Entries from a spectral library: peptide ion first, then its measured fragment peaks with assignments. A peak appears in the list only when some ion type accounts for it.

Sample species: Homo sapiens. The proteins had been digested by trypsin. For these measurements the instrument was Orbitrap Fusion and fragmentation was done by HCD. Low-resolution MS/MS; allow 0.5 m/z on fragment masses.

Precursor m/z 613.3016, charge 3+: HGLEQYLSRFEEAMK
129.1 56 y1-18
136.1 22 immonium Y
147.1 62 y1
175.1 21 y3(2+)
195.1 47 b2
278.2 20 y2
308.3 14 b3
349.1 21 y3
437.2 14 b4
499.5 13 y8(2+)
565.3 17 b5
745.6 69 b12(2+)
781.0 99 b13(2+)
822.7 28 y13(2+)
851.1 100 y14(2+)
997.5 29 y8
998.5 18 y8 13C
1110.6 5 y9
Confidence in the match: secure

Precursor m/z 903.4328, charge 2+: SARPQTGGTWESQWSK
129.2 68 y1-18
147.1 26 y1
234.2 43 y2
315.2 32 b3
420.4 30 y3
618.3 33 y5-17
630.1 72 b12(2+)
894.1 100 precursor-18(2+)
1165.4 33 y10
1171.7 20 b11
1386.8 27 b13
1387.9 25 b13 13C
1572.7 23 b14
Confidence in the match: secure